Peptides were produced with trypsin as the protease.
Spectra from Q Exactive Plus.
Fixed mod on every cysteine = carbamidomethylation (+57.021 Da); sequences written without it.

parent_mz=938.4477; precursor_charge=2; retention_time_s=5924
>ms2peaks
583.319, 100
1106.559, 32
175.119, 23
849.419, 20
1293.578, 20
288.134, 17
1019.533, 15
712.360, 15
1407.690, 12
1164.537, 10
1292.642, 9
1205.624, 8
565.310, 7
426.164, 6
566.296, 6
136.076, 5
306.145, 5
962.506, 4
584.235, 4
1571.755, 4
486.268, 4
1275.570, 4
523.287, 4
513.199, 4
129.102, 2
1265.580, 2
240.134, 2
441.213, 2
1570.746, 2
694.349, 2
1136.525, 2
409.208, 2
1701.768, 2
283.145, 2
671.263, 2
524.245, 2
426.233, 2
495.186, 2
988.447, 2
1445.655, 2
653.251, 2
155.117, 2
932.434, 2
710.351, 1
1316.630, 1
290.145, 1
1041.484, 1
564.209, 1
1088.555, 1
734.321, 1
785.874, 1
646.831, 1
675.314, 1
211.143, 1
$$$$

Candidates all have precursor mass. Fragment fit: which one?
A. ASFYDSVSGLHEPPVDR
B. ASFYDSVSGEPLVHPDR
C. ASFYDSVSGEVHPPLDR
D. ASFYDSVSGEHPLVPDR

A, i.e. ASFYDSVSGLHEPPVDR. Ion matches (b and y): 21 for A, 15 for B, 15 for C and 16 for D.

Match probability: 0.99
Peak annotations:
y5	583.32
y10	1106.56
y1	175.12
y7	849.42
b12	1293.58
b3-H2O	288.13
y9	1019.53
y6	712.36
y13	1407.69
b11	1164.54
y12	1292.64
y11	1205.62
y5-H2O	565.31
internal FYD	426.16
y5-NH3	566.30
imm. Y	136.08
b3	306.15
y8	962.51
b5	584.24
y4	486.27
b12-H2O	1275.57
internal SFYD	513.20
a12	1265.58
y14	1570.75
y6-H2O	694.35
internal PPVD	409.21
b16	1701.77
b6	671.26
b6-H2O	653.25
y2	290.15
y10-H2O	1088.56
y14²⁺	785.87
y12²⁺	646.83